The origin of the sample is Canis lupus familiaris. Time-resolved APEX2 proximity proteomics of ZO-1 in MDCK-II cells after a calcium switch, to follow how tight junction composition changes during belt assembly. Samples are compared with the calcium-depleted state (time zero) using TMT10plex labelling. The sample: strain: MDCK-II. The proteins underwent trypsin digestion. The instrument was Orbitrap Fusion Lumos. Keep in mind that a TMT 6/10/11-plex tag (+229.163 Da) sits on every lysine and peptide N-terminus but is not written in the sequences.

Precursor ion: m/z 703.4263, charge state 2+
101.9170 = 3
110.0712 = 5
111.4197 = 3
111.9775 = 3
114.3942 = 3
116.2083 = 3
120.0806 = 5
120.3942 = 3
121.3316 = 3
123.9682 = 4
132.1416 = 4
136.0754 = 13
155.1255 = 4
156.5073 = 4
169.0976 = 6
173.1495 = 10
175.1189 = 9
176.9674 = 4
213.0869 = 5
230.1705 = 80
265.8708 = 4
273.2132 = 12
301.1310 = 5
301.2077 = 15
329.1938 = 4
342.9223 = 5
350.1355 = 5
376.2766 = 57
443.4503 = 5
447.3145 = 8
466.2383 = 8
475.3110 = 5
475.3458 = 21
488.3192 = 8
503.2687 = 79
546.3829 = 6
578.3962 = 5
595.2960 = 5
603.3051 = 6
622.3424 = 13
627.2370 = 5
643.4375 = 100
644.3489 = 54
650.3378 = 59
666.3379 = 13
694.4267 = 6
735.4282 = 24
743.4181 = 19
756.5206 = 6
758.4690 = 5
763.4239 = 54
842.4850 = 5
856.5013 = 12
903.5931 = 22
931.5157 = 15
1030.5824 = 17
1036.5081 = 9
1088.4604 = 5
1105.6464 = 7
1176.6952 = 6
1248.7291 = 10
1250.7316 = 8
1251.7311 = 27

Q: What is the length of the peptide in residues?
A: The peptide has 9 residues.

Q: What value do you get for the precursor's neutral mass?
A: It is 1404.838 Da, since (m/z − 1.00728) × 2 gives that value.

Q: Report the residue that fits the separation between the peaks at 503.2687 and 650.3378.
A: The gap amounts to 147.0691; the matching residue is phenylalanine (F) at residue mass 147.0684.

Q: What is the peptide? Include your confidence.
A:
  ASDFLPAVK: 99%

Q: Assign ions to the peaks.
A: 120.0806 Imm-F, 169.0976 int. PA, 230.1705 intact tag, 273.2132 a1, 301.2077 b1, 350.1355 int. SDF, 376.2766 y1, 475.3458 y2, 503.2687 b3, 546.3829 y3, 622.3424 a4, 643.4375 y4, 650.3378 b4, 694.4267 p-H2O^2, 735.4282 a5, 756.5206 y5, 763.4239 b5, 903.5931 y6, 931.5157 b7, 1030.5824 b8, 1105.6464 y8

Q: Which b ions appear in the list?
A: b1, b3, b4, b5, b7 and b8.

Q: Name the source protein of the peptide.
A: Katanin p80 WD40 repeat-containing subunit B1 (KATNB1, A0A8C0M431), residues 467 to 475.